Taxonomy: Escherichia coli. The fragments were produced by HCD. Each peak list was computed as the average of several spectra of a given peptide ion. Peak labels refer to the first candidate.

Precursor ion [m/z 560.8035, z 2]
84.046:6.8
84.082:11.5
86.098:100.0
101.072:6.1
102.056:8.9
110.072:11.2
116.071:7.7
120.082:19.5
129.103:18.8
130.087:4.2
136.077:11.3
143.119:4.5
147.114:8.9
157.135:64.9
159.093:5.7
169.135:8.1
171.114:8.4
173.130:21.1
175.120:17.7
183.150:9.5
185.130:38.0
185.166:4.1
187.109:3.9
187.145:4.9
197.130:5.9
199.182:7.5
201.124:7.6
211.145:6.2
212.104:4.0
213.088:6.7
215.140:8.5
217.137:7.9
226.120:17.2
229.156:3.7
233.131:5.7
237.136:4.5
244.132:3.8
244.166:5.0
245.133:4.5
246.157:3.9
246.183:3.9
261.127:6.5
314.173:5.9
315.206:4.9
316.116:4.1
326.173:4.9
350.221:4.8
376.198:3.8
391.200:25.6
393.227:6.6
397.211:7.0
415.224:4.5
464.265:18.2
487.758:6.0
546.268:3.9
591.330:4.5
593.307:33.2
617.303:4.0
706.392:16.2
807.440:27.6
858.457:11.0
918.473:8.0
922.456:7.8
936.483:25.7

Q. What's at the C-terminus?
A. It is arginine (R).

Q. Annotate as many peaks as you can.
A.
86.098,L/I immonium
157.135,a2
185.130,b2
593.307,y5
807.440,y7
936.483,y8
120.082,F immonium
464.265,y4
175.120,y1
706.392,y6
102.056,E immonium
215.140,int. TI
918.473,y8-H2O
397.211,b4-H2O
84.046,E-H2O immonium
393.227,y3
197.130,int. TI-H2O
314.173,b3
187.145,int. TI-CO
415.224,b4
246.157,y2
376.198,y3-NH3

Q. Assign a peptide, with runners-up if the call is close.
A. ALETIEAFAR (confidence 99%)

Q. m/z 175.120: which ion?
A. The peak at m/z 175.120 belongs to y1, i.e. the last residue (R), charge 1+.